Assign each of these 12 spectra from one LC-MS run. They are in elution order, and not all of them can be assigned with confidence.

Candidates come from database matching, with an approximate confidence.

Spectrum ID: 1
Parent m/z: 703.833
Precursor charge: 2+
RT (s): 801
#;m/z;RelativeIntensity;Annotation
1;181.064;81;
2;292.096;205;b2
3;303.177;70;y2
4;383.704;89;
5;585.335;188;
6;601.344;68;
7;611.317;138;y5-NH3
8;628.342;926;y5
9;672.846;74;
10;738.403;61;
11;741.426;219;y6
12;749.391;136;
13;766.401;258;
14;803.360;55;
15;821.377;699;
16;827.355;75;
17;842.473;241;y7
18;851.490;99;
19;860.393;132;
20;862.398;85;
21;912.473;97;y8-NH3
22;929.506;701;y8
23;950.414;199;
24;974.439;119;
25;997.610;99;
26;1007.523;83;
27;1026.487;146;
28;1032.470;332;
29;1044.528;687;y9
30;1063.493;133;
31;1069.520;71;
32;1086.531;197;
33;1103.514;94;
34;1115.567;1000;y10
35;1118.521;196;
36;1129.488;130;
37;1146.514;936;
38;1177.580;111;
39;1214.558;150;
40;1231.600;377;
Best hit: M[Dioxidation]QADSTLPVEQR
Probability correct: 0.85
Next best: none
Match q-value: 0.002; Observed mass: 1405.651 Da

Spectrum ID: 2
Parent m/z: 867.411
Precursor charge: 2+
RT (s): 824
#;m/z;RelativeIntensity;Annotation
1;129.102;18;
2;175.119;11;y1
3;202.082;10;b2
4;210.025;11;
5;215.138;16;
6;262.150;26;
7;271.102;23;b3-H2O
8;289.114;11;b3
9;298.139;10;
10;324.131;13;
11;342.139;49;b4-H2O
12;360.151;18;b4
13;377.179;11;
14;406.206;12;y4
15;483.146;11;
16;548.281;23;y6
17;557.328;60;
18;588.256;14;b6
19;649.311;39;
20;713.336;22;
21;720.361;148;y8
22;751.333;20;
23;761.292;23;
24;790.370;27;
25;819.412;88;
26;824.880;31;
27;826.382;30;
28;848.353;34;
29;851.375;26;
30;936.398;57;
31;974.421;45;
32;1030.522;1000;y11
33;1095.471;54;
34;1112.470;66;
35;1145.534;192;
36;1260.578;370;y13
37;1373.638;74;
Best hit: SNSAIDDPNVATAASSGR as its M+1 isotope
Probability correct: 0.99
Next best: none
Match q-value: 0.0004; Observed mass: 1732.807 Da (M+1 peak)

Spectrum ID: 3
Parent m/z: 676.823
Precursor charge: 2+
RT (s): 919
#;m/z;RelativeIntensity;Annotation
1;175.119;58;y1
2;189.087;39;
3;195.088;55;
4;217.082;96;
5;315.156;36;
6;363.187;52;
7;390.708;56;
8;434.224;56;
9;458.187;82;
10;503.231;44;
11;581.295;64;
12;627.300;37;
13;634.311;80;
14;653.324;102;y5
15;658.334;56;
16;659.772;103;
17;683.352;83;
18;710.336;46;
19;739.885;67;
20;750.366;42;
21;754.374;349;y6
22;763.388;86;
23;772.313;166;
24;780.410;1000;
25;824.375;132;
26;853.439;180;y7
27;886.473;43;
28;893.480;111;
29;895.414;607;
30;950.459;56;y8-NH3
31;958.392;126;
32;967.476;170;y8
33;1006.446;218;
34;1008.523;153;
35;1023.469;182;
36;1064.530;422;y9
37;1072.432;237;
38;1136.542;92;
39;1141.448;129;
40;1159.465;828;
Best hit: DGNPNVTFETTR as its M+2 isotope
Probability correct: 0.98
Next best: none
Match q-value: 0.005; Observed mass: 1351.631 Da (M+2 peak)

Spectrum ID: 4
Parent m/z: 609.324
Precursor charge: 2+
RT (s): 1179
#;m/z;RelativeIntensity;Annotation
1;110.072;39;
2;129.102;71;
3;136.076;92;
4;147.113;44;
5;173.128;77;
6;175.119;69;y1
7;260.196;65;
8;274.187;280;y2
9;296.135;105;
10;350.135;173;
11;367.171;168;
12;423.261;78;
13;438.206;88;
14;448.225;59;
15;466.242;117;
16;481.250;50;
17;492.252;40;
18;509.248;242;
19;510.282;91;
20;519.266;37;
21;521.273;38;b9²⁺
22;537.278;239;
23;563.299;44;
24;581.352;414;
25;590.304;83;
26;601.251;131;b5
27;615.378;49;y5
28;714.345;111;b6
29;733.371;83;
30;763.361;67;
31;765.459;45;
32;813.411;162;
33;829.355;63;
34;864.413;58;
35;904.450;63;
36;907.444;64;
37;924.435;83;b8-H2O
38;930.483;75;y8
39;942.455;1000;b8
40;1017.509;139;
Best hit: ERAEDILDVR as its M+2 isotope
Probability correct: 0.98
Next best: none
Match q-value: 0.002; Observed mass: 1216.633 Da (M+2 peak)

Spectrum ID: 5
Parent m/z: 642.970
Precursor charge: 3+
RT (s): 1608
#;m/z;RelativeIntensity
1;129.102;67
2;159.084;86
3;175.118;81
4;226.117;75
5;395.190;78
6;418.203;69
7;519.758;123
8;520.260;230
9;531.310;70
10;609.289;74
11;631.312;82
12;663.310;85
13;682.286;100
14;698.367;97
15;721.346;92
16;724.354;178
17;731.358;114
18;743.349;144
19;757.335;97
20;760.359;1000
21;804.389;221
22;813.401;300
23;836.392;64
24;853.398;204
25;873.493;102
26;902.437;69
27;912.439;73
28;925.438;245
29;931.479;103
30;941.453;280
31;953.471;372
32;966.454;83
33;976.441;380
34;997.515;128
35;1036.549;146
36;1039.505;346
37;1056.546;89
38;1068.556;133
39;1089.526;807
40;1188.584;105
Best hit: none found
Observed mass: 1925.888 Da

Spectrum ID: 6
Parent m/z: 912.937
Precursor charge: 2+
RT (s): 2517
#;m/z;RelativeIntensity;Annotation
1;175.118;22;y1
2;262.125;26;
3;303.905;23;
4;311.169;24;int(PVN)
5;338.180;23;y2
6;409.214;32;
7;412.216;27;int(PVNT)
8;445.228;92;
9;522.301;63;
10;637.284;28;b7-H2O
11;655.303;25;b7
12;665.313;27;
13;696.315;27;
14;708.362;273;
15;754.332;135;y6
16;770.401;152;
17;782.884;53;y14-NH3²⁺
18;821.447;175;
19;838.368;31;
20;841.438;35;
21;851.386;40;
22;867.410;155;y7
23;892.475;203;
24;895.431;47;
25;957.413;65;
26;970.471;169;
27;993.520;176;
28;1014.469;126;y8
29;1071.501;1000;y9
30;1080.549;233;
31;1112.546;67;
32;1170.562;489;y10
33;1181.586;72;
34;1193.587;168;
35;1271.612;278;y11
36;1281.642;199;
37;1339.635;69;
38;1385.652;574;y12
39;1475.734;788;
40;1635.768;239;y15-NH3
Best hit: N[Deamidated]GAPVNTVGFLSAEEYR
Probability correct: 0.95
Next best: none
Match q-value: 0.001; Observed mass: 1823.859 Da

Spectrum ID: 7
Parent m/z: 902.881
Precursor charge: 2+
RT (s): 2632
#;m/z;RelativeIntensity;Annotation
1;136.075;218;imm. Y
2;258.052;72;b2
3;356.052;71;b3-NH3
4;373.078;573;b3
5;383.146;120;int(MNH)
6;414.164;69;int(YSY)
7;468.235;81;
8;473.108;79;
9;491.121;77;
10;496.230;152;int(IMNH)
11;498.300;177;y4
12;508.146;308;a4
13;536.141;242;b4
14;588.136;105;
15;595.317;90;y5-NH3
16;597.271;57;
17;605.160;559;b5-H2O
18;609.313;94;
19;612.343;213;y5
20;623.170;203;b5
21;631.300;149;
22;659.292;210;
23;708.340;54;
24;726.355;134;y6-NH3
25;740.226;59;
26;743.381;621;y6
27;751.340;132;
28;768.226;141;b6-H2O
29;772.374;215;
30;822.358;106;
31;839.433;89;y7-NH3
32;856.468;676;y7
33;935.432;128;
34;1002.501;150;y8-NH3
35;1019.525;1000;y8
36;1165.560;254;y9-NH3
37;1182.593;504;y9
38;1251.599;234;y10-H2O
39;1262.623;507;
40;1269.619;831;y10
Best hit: C[Carbamidomethyl]N[Ammonia-loss]DYSYYIMNHLTK
Probability correct: 0.75
Next best: none
Observed mass: 1803.747 Da

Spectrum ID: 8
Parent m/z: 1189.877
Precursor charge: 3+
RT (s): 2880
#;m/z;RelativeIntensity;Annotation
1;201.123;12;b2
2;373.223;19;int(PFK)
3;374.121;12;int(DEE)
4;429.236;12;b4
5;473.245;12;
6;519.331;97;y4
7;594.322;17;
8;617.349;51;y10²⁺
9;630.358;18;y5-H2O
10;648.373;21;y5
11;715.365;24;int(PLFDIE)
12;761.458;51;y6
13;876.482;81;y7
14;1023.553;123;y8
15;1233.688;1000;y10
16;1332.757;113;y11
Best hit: VTIDEENEDEEETEGEEQEVPLFDIEPFKK as its M+1 isotope
Probability correct: 0.80
Next best: VTIDEEN[Deamidated]EDEEETEGEEQEVPLFDIEPFKK 0.05
Observed mass: 3566.609 Da (M+1 peak)

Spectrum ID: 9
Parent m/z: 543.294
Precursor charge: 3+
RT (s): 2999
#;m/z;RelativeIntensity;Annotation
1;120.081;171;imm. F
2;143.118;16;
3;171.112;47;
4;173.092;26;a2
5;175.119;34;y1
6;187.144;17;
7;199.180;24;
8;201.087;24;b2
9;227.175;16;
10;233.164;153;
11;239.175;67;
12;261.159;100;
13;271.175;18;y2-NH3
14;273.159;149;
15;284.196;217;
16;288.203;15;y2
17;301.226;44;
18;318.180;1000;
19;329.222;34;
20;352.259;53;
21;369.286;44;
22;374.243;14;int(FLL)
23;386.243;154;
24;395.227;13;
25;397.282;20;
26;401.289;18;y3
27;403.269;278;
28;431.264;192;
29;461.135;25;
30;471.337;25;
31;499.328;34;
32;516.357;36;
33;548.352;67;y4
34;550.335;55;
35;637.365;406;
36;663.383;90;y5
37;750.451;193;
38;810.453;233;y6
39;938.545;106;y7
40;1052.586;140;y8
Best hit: AELNFNKFDFLLR as its M+1 isotope
Probability correct: 0.98
Next best: none
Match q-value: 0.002; Observed mass: 1626.860 Da (M+1 peak)

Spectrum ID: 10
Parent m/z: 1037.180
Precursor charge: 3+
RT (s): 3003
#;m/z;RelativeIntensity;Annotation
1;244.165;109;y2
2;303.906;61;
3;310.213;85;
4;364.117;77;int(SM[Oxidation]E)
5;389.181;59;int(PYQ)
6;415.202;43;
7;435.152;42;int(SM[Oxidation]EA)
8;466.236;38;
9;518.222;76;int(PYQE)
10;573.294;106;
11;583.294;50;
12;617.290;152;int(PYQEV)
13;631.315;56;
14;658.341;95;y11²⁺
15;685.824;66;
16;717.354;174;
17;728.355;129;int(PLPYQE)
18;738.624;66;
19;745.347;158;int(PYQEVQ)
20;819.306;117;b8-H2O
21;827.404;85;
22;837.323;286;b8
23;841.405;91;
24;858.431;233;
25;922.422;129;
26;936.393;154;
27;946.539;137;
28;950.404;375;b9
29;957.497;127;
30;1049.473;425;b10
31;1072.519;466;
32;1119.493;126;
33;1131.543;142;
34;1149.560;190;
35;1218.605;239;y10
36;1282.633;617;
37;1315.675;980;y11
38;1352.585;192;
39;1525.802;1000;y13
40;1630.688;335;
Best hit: IGSGEDDYIVVSM[Oxidation]EAPLPYQEVQLVDPK as its M+2 isotope
Probability correct: 0.60
Next best: none
Observed mass: 3108.518 Da (M+2 peak)

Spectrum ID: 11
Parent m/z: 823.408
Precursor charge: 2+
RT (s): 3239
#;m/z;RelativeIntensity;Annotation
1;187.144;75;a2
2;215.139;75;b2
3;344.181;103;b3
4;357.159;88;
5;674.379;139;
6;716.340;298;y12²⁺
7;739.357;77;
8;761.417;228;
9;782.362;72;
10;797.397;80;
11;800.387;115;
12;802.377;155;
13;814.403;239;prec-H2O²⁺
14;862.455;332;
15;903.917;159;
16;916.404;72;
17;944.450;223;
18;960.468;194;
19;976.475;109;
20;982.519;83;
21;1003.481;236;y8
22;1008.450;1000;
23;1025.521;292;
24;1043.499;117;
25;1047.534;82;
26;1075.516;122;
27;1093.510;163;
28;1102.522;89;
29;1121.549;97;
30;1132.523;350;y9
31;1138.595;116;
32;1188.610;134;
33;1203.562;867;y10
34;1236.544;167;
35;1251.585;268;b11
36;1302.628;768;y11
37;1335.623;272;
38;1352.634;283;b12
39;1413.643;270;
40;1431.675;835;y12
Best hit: TLEVAESIWAETFK, carrying a sodium ion in place of a proton (+21.982 Da) at an undetermined site
Probability correct: 0.90
Next best: none
Observed mass: 1644.801 Da

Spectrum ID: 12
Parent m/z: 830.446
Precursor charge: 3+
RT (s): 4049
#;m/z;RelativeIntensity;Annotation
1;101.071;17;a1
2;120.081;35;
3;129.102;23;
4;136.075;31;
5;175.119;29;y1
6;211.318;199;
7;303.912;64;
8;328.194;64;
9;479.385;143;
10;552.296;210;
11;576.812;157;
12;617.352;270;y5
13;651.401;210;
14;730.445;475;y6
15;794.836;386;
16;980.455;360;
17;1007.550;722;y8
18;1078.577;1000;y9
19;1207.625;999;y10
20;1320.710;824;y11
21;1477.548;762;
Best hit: QLADNISNLTVLEASW[Trp->Kynurenin]LSEILR
Probability correct: 0.40
Next best: none
Observed mass: 2488.316 Da

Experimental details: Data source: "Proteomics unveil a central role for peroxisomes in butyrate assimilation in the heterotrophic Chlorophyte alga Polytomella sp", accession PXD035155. Sample species: Polytomella sp. SAG 198.80. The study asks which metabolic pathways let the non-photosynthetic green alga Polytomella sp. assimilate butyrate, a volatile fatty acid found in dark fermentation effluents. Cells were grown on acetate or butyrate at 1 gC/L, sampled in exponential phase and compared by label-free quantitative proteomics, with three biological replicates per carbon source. Recorded for this sample: strain: SAG 198.80; material: cells; medium: HAP medium with acetate (1 gC/L); time: exponential growth phase. Peptides were generated by digestion with trypsin. Instrument of acquisition: Q Exactive HF.